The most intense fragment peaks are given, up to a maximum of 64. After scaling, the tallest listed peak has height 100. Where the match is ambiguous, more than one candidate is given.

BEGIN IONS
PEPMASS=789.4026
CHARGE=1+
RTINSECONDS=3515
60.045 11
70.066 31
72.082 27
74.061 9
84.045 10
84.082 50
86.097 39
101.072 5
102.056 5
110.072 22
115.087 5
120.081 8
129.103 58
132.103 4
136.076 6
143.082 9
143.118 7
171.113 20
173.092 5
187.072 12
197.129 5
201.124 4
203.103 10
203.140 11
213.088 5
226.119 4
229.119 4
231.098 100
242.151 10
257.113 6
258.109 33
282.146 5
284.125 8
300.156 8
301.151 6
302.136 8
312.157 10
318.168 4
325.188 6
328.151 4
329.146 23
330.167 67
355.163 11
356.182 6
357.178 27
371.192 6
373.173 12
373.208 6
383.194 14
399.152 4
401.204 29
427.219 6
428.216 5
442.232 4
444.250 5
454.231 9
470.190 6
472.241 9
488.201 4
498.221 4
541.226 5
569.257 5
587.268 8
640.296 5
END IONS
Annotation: 132.10 y1+ +L | 203.14 y2+ +A | 318.17 y3+ +D | 231.10 b2+ +TE | 330.17 b3+ +V | 401.20 b4+ +A | 472.24 b5+ +A | 587.27 b6+ +D | 300.16 y3-H2O+ | 371.19 y4-H2O+ | 442.23 y5-H2O+ | 383.19 b4-H2O+ | 454.23 b5-H2O+ | 569.26 b6-H2O+ | 640.30 b7-H2O+ | 74.06 a1+ | 203.10 a2+ | 373.21 a4+ | 444.25 a5+ | 115.09 internal AA-CO | 143.08 internal AA | 143.12 internal VA-CO | 171.11 internal VA | 187.07 internal AD | 201.12 internal EV-CO | 229.12 internal EV | 242.15 internal VAA | 258.11 internal AAD | 329.15 internal AADA | 357.18 internal VAAD | 72.08 Imm-V | 84.05 Imm-E-H2O | 86.10 Imm-L/I | 102.06 Imm-E
Leading candidate: TEVAADAL (0.99)
Molecular formula: C33H56N8O14; Theoretical neutral mass: 788.3916 Da; Share of listed intensity explained: 63%; Cleavages seen: 6 of 7; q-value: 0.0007; From protein: Small ribosomal subunit protein eS6 (RPS6, P62753)

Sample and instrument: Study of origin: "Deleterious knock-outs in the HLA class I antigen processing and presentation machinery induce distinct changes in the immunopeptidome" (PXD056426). Sample origin: Homo sapiens. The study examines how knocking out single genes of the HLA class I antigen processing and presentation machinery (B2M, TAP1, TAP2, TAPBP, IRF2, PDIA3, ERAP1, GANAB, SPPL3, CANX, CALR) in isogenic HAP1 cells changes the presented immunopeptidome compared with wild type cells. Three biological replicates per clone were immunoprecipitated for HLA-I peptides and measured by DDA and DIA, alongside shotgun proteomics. Sample conditions: strain: HAP1; material: cultured cells; extract: HLA class I immunopeptides (W6/32 immunoprecipitation). No protease step here; the peptides were measured undigested. Mass spectrometer: Q Exactive HF. Fragmentation method: HCD.